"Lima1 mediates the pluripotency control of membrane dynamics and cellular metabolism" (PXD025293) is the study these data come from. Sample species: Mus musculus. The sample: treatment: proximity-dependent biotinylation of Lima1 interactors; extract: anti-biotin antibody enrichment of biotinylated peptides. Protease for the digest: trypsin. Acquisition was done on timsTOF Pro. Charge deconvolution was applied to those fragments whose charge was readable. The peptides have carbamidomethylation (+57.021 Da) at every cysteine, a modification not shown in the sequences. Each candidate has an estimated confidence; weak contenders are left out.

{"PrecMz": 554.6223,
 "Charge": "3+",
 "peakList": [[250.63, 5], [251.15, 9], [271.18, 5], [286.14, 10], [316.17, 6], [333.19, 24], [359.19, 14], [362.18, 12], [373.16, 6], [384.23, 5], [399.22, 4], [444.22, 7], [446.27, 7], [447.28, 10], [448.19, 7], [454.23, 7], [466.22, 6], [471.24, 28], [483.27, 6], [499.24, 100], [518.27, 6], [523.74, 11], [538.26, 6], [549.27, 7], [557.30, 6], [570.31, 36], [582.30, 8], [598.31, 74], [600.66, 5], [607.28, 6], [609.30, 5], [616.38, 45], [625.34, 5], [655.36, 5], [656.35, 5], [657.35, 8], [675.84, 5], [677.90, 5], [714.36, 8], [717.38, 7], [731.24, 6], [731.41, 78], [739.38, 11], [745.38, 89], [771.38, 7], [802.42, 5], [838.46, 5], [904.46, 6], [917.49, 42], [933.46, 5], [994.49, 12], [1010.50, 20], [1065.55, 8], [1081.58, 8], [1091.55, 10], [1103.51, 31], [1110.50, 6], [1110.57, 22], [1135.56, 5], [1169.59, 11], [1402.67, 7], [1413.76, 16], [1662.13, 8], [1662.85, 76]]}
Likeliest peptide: (pyro)-EHLHVFWDGLLWK, more likely than not, 70%
Precursor neutral mass: 1660.845 Da
Peaks accounted for: 251.15 -> HL internal | 286.14 -> DGL internal | 316.17 -> y2-NH3 | 333.19 -> y2 | 362.18 -> b3 | 399.22 -> DGLL internal | 446.27 -> y3 | 466.22 -> b7²⁺ | 471.24 -> a4 | 499.24 -> b4 | 523.74 -> b8²⁺ | 570.31 -> a5 | 598.31 -> b5 | 616.38 -> y5 | 717.38 -> a6 | 731.41 -> y6 | 745.38 -> b6 | 917.49 -> y7 | 1103.51 -> b9 | 1413.76 -> y11